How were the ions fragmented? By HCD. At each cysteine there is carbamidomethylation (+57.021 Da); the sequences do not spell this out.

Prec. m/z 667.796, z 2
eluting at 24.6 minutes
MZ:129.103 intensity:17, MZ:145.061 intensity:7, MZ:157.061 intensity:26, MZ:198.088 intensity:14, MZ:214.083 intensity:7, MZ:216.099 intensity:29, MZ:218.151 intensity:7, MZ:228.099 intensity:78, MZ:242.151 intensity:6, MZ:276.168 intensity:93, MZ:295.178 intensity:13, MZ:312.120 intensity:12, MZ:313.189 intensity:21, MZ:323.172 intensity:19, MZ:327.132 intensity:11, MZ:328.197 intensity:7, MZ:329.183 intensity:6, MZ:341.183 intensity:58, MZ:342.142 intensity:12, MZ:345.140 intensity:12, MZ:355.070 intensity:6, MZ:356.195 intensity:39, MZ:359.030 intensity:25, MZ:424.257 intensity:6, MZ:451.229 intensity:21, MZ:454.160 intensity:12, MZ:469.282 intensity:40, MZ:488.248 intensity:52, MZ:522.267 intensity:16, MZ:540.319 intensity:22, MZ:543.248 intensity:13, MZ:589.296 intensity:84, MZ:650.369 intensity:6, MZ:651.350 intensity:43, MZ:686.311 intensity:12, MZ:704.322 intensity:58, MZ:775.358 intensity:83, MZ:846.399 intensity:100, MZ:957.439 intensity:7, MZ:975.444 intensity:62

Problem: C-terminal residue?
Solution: Arginine, written R.

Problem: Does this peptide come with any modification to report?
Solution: No, none to report.

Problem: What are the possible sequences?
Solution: GSSQEAADTPDTR, very strong

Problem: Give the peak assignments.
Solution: {"y_2 +TR": 276.168, "y_4 +PD": 488.248, "y_5 +T": 589.296, "y_6 +D": 704.322, "y_7 +A": 775.358, "y_8 +A": 846.399, "y_9 +E": 975.444, "b_2 +GS": 145.061, "y_6-H2O": 686.311, "y_9-H2O": 957.439, "y_10-H2O^2": 543.248, "b_3-H2O": 214.083, "b_4-H2O": 342.142, "internal SQ-H2O": 198.088, "internal SQ": 216.099, "internal SQE-H2O": 327.132, "internal SQE": 345.140}

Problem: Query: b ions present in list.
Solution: b2.